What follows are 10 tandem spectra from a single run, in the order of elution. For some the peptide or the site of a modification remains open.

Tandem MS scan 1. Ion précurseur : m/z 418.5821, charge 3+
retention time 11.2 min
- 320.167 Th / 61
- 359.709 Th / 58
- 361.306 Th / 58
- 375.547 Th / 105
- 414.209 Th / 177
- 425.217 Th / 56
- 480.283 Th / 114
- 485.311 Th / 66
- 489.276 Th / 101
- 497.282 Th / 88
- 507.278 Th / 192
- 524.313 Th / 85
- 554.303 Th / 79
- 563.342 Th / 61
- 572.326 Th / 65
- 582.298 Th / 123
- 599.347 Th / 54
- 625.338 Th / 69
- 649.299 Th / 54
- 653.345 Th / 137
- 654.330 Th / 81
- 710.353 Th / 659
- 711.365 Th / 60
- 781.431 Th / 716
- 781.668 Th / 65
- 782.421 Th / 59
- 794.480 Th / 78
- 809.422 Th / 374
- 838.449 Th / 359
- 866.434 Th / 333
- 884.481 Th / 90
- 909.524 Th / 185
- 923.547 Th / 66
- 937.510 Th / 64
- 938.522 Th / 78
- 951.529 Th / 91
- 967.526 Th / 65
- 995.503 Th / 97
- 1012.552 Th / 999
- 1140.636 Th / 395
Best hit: LKGAERPAAGVGK [probable, 90%]
Modifications: none; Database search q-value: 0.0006; Protein: Microtubule-associated serine/threonine-protein kinase 4 (MAST4, O15021); Position in protein: 2400-2412; Species: Homo sapiens; Residues the ladder does not order: G3-A4, E5-R6, P7-G10, V11-G12
Annotated peaks: 599.347: y7, 884.481: y9 +ER, 1012.552: y11 +GA, 1140.636: y12 +K, 951.529: b10, 554.303: b12^2 +VG, 937.510: y10-H2O, 995.503: y11-NH3, 414.209: internal GAER

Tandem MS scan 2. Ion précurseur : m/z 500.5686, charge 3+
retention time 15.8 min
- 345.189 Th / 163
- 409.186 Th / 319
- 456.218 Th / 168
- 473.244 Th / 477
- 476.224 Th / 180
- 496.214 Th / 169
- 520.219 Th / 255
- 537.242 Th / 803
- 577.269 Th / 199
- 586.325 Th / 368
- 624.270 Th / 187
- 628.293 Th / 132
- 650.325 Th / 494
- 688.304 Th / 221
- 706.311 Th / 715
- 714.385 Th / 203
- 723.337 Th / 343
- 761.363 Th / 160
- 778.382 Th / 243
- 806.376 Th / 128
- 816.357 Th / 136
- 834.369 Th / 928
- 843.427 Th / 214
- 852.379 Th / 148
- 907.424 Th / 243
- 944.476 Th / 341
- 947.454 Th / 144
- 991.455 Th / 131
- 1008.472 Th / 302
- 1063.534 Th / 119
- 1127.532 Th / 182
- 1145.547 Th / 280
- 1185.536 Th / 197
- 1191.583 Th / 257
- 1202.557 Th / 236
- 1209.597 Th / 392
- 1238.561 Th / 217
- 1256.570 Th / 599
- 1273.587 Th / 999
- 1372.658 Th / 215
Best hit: HSAGTPRAESPM[Oxidation]SR [uncertain, 50%]; SDASHGQSGPRSASR [outside chance, 10%]
Annotated peaks for the leading candidate: 409.186: y3 +M[Oxidation]SR, 778.382: b8, 907.424: b9 +E, 1238.561: b12 +SPM[Oxidation], 345.189: y3-CH4SO, 761.363: b8-NH3
Apparently also in the isolation window: EVAGHTEQLQM[Oxidation]SR (3+), giving 537.242: y4, 650.325: y5, 852.379: b8, 1008.472: y8, 1202.557: y10, 1273.587: y11, 1372.658: y12

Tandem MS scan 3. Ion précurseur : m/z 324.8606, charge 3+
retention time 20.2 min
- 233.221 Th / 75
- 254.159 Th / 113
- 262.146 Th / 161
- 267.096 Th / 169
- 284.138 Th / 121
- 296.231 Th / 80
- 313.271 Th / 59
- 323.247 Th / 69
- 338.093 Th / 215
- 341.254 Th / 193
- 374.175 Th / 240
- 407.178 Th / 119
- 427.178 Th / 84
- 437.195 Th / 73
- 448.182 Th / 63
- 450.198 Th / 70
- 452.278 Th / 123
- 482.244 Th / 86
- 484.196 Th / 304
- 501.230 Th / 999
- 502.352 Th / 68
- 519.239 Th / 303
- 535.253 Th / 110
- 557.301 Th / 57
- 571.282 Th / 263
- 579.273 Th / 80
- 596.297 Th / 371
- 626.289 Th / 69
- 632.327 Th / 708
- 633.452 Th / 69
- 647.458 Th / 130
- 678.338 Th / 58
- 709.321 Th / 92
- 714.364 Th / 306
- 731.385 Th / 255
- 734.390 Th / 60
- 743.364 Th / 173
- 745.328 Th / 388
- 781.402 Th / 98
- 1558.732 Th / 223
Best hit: IKVLEQDK [probable, 90%]
Modifications: none; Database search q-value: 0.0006; Protein: Desmoplakin (DSP, P15924); Position in protein: 1819-1826; Species: Homo sapiens; Residues the ladder does not order: I1-K2, E5-K8
Annotated peaks: 519.239: y4, 632.327: y5 +L, 731.385: y6 +V, 341.254: b3 +IKV, 501.230: y4-H2O, 714.364: y6-NH3, 323.247: b3-H2O

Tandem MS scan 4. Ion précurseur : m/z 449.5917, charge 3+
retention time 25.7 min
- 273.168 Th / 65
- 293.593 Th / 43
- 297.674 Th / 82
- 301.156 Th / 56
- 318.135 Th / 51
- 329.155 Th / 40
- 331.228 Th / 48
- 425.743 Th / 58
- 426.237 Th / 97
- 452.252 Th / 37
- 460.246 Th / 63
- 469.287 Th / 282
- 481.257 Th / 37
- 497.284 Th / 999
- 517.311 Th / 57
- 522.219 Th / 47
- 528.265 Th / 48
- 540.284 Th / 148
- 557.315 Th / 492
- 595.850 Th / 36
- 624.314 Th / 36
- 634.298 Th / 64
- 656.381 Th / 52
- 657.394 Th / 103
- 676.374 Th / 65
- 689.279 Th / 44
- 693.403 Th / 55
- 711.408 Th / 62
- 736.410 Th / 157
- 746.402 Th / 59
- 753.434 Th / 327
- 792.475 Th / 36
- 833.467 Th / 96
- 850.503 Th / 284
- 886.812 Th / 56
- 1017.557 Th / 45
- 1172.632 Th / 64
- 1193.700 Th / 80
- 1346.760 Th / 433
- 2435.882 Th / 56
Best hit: RGSPVPPVPERR [secure, 99%]
Modifications: none; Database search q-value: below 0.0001; Protein: Protein FAM83H (FAM83H, Q6ZRV2); Position in protein: 912-923; Species: Homo sapiens; Residues the ladder does not order: R1-S3, P4-V5, P9-R11
Annotated peaks: 557.315: y4, 656.381: y5 +V, 753.434: y6 +P, 850.503: y7 +P, 425.743: y7^2, 301.156: b3 +RGS, 497.284: b5 +PV, 297.674: b6^2 +P, 1172.632: b11, 540.284: y4-NH3, 736.410: y6-NH3, 833.467: y7-NH3, 273.168: a3, 469.287: a5, 1346.760: precursor, 676.374: internal PPVPER

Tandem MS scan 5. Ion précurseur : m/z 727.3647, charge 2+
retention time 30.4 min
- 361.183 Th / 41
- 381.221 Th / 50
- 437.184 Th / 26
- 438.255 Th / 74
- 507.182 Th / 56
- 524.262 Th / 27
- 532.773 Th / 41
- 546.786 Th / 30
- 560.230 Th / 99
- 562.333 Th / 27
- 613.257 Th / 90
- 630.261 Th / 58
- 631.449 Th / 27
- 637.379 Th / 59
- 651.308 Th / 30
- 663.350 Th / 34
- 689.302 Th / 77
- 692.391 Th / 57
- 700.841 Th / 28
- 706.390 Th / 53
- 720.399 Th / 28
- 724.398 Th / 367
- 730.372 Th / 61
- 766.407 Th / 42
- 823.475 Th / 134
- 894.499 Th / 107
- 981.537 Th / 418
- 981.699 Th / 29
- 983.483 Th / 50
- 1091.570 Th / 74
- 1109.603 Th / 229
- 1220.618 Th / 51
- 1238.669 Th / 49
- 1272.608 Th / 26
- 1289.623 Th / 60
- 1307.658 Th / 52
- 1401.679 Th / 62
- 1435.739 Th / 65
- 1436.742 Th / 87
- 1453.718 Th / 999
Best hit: [Acetyl]-SSQQSAVSAKGFSK [probable, 90%]
Modifications: acetylation on the N-terminus; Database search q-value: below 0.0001; Protein: Cysteine-rich C-terminal protein 1 (CRCT1, Q9UGL9); Position in protein: 2-15; Species: Homo sapiens; Residues the ladder does not order: S1-Q3, A9-K14
Annotated peaks: 637.379: y6, 724.398: y7 +S, 823.475: y8 +V, 894.499: y9 +A, 981.537: y10 +S, 1109.603: y11 +Q, 560.230: b5, 706.390: y7-H2O, 1091.570: y11-H2O, 546.786: y11-NH3^2, 1220.618: y12-NH3, 1307.658: y13-NH3, 613.257: b6-H2O, 1289.623: b13-H2O

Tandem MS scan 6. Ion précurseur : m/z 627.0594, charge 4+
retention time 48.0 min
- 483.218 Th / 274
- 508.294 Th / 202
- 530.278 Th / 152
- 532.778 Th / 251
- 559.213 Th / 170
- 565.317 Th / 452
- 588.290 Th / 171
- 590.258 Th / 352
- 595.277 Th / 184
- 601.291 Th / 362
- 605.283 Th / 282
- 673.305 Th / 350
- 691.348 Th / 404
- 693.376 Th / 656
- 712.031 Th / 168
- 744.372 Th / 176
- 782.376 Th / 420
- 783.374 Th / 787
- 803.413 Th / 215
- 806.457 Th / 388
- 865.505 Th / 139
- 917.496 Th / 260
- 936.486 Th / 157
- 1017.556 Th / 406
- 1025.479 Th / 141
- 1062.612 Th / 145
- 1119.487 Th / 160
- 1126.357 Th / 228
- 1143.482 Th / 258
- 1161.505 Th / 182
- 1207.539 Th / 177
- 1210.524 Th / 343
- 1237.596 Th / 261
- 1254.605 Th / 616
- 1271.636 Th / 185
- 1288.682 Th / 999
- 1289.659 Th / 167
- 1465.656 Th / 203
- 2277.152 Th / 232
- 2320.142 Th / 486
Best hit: NAGEIGEM[Oxidation]KDGVPEGAQLQGPVHR [probable, 90%]
Modifications: oxidation on M8; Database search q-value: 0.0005; Protein: Isoform 2 of Y-box-binding protein 3 (YBX3, P16989-2); Position in protein: 191-214; Species: Homo sapiens; Residues the ladder does not order: N1-A2, G3-E4, I5-V12, P13-Q17, P21-R24
Annotated peaks: 508.294: y4, 565.317: y5 +G, 693.376: y6 +Q, 806.457: y7 +L, 1288.682: y12, 712.031: y20^3, 2320.142: y22 +GE, 917.496: y8-NH3, 1271.636: y12-NH3, 483.218: internal PEGAQ

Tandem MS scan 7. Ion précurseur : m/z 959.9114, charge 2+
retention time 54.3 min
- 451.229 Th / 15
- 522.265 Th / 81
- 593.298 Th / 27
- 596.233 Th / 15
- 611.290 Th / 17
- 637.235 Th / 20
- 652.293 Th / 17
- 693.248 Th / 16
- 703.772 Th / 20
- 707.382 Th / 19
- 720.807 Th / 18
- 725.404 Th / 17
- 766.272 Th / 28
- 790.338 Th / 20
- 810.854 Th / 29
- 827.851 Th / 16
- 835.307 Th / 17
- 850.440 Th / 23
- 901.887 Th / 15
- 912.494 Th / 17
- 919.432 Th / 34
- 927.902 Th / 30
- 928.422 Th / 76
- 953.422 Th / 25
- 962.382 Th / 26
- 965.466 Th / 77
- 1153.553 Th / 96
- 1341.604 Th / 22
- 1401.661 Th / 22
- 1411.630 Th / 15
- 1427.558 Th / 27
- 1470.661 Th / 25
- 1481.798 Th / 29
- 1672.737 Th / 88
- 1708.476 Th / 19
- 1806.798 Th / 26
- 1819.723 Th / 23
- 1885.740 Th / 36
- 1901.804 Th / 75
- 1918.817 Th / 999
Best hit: VM[Oxidation]NM[Oxidation]EESNNGSLSAEFK [probable, 90%]
Modifications: oxidation on M2 and oxidation on M4; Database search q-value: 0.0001; Protein: Signal transducer and activator of transcription 3 (STAT3, P40763); Position in protein: 393-409; Species: Homo sapiens; Residues the ladder does not order: N3-M4, S7-K17
Annotated peaks: 1153.553: y11, 1411.630: y13 +EE, 1672.737: y15 +NM[Oxidation], 1819.723: y16 +M[Oxidation], 637.235: b5, 766.272: b6 +E, 827.851: y15-H2O^2, 835.307: b7-H2O, 1918.817: precursor

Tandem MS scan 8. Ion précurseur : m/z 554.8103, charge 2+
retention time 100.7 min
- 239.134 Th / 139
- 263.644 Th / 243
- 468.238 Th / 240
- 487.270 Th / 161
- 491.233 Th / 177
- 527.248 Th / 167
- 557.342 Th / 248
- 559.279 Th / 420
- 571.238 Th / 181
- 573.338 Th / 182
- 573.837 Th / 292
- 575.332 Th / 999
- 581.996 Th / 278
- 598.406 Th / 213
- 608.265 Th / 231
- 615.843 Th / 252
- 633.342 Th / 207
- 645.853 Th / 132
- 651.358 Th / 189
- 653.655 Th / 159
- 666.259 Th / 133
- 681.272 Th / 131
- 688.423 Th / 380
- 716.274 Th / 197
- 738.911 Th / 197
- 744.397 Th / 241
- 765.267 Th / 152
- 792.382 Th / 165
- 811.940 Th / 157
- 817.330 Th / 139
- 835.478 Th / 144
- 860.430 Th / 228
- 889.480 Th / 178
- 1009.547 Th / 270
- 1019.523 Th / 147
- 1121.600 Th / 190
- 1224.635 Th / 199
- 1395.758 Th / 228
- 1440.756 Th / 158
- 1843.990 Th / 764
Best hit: VSSINSRFAK [probable, 90%]
Modifications: none; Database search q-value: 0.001; Protein: Exosome complex component CSL4 (EXOSC1, Q9Y3B2); Position in protein: 75-84; Species: Homo sapiens; Residues the ladder does not order: I4-R7, F8-K10
Annotated peaks: 835.478: y7, 1009.547: y9 +SS, 744.397: b7

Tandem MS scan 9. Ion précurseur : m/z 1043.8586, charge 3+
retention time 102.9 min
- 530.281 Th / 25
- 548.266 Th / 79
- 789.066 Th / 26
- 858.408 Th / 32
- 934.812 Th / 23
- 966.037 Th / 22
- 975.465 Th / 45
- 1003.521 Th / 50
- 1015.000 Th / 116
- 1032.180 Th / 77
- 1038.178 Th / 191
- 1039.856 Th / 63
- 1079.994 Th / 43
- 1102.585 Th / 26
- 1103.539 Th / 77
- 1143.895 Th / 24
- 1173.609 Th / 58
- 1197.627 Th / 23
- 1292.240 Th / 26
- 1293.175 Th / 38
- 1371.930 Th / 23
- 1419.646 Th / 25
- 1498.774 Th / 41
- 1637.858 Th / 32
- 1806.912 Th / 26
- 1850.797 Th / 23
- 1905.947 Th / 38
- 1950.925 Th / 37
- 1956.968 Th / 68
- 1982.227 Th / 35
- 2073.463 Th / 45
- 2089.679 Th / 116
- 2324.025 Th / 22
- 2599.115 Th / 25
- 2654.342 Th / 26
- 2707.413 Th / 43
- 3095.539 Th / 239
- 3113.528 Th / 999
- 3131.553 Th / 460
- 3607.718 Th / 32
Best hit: ESFLAPSSGVQPTLAM[Oxidation]PNIAVGQNVTVTER [uncertain, 60%]
Annotated peaks: 1003.521: y9, 1102.585: y10 +V, 1173.609: y11 +A, 548.266: b5, 975.465: b10, 1103.539: b11 +Q, 1956.968: b19, 858.408: b9-H2O, 2707.413: b27-H2O, 1038.178: precursor-NH3^3

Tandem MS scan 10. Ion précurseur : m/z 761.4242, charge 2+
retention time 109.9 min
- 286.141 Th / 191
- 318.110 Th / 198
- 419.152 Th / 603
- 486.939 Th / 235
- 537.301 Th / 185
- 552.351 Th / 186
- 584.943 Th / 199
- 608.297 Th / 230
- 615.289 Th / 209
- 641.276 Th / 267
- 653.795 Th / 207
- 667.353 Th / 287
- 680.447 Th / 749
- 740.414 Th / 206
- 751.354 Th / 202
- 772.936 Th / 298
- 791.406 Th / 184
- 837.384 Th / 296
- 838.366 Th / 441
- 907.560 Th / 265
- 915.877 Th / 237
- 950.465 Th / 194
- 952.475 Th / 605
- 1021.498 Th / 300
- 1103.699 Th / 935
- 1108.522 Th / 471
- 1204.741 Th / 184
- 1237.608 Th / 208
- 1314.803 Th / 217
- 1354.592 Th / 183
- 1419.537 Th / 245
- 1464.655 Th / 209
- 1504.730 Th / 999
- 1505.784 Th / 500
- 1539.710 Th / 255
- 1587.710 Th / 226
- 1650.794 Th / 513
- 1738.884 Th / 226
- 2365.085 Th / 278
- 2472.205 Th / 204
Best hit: [Acetyl]-M[Oxidation]QTPVNIPVPVLR [probable, 90%]
Modifications: acetylation on the N-terminus and oxidation on M1; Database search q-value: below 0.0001; Protein: Gem-associated protein 7 (GEMIN7, Q9H840); Position in protein: 1-13; Species: Homo sapiens; Residues the ladder does not order: M1-Q2, P4-V5, N6-I7, P8-R13
Annotated peaks: 680.447: y6, 907.560: y8 +NI, 1103.699: y10 +PV, 552.351: y10^2, 1204.741: y11 +T, 318.110: b2 +[Acetyl]-M[Oxidation]Q, 419.152: b3 +T, 615.289: b5 +PV, 1314.803: y12-H2O, 1021.498: b9-NH3

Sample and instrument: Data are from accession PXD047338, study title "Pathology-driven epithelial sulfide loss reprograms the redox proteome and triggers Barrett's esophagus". Sample organism: Homo sapiens. Sample details: material: esophageal biopsy. Digestion was done with trypsin. Mass spectrometer used: timsTOF Pro 2.